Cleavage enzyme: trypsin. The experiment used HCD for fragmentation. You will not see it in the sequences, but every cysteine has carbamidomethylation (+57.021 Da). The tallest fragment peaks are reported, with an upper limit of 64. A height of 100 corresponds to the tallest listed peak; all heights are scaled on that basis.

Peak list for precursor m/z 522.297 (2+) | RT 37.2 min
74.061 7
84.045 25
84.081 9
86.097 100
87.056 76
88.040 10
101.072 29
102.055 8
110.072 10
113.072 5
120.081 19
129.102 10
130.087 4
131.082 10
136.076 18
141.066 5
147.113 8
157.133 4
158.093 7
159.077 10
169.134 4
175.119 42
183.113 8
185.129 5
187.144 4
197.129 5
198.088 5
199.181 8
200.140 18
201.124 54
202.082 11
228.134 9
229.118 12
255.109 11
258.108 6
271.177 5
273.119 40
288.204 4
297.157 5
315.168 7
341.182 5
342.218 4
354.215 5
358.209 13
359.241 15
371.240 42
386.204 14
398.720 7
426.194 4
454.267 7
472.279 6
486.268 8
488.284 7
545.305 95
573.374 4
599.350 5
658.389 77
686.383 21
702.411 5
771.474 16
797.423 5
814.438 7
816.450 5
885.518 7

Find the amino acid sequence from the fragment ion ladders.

Precursor (2+) at m/z 522.297: neutral mass 1042.579 Da.

From the C-terminus, the y series, with water plus one proton (19.018) as its origin:
y1 175.119: +156.101 = R
y2 288.204: +113.085 = L/I
y3 359.241: +71.037 = A
y4 488.284: +129.043 = E
y5 545.305: +57.021 = G
y6 658.389: +113.084 = L/I
y7 771.474: +113.085 = L/I
y8 885.518: +114.044 = N
Subtract the last y ion from the whole peptide (MH+): 158.07 = possibly A + S, or G + T (order not shown)

We read the b series from the N-terminus, starting from a proton (1.007):
b2 159.077: +158.070 = possibly A + S, or G + T (order not shown)
b3 273.119: +114.042 = N
b4 386.204: +113.085 = L/I

Putting the steps together: (158.070 Da)NLLGEALR. This is not a full sequence. L is written for L/I.

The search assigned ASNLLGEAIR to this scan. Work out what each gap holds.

- AS: calculated 158.069, observed 158.070
Peptide mass: 1042.577 Da (calculated).

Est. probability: 0.99
What each peak is: y1 (175.119) | y2 (288.204) | y3 (359.241) | y4 (488.284) | y5 (545.305) | y6 (658.389) | y7 (771.474) | y8 (885.518) | b2 (159.077) | b3 (273.119) | b4 (386.204) | y1-NH3 (158.093) | y2-NH3 (271.177) | y3-NH3 (342.218) | b2-H2O (141.066) | b3-H2O (255.109) | a2 (131.082) | a4 (358.209) | int AI-CO (157.133) | int AI (185.129) | int NL-CO (200.140) | int SN (202.082) | int NL (228.134) | int GEA (258.108) | int SNL-H2O (297.157) | int SNL (315.168) | Imm-E-H2O (84.045) | Imm-L/I (86.097) | Imm-N (87.056) | Imm-E (102.055)